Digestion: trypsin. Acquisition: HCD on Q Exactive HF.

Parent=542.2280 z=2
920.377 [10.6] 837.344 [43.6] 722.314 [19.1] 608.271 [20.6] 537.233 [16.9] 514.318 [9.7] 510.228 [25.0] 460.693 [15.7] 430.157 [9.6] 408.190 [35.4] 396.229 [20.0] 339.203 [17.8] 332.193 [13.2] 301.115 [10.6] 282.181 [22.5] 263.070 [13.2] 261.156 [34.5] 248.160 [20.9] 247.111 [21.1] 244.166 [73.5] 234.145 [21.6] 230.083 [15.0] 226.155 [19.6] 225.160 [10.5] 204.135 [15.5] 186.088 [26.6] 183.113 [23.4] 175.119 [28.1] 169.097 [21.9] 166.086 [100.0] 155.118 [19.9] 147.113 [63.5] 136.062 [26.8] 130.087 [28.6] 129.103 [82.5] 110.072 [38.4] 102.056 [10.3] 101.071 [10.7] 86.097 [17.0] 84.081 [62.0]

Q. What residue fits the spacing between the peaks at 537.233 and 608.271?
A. Between the peaks lies a gap of 71.038, matching alanine (A), for which the residue mass is 71.037.

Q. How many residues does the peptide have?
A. 9 amino acid residues.

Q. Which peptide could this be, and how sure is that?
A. VM[+15.9949]DNAEC[+57.0215]TK
Estimated confidence: 0.99

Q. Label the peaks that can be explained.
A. Imm-K-17 at 84.081 | Imm-E at 102.056 | y1-18 at 129.103 | y1-17 at 130.087 | y1 at 147.113 | b2-64 at 183.113 | b2 at 247.111 | y2 at 248.160 | internal DNA at 301.115 | y3 at 408.190 | internal DNAE at 430.157 | precursor-64^2+ at 510.228 | y4 at 537.233 | y5 at 608.271 | y6 at 722.314 | y7 at 837.344 | y8-64 at 920.377